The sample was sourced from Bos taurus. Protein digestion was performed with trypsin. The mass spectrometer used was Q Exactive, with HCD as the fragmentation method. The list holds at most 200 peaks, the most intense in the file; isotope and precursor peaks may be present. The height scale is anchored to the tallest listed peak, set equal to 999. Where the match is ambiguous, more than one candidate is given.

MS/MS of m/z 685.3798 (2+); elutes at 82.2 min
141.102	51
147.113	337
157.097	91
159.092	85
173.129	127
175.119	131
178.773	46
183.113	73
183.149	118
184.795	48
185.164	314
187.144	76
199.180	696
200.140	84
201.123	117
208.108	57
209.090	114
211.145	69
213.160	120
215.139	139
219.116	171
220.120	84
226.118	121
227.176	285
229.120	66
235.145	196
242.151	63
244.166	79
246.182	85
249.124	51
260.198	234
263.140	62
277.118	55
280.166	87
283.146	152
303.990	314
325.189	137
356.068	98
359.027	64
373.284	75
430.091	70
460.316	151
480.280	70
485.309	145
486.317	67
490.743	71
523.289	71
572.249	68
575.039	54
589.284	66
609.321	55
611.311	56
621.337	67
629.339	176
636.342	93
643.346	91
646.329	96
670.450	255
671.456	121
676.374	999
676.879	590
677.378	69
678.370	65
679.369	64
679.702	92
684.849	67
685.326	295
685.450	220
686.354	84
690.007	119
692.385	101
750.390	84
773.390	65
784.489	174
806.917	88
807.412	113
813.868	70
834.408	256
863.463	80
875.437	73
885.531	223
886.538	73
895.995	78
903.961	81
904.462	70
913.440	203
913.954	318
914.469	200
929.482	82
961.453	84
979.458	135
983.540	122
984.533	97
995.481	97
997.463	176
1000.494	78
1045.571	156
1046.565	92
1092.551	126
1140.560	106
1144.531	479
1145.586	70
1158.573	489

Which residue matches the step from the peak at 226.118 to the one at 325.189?
gap=99.071; residue=valine (V); residue mass=99.068

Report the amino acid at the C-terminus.
K = lysine.

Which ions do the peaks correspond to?
147.113 -> y1, 208.108 -> b2-H2O, 209.090 -> b2-NH3, 226.118 -> b2, 260.198 -> y2, 325.189 -> b3, 373.284 -> y3, 460.316 -> y4, 523.289 -> y9 2+, 572.249 -> internal-PVC(cam)TN, 670.450 -> y6, 671.456 -> y6 isotope, 676.374 -> p-H2O 2+, 676.879 -> p-H2O 2+ isotope, 677.378 -> p-H2O 2+ 2nd isotope, 784.489 -> y7, 885.531 -> y8, 886.538 -> y8 isotope, 979.458 -> b9-H2O, 997.463 -> b9, 1045.571 -> y9, 1092.551 -> b10-H2O

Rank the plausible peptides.
QPVC(cam)TNPLSILK (99%)
Further peaks fit a co-eluting peptide: VLGTDELYGYLK (2+), giving 213.160 -> b2, 480.280 -> y4, 643.346 -> y5, 1000.494 -> y8, 1158.573 -> y10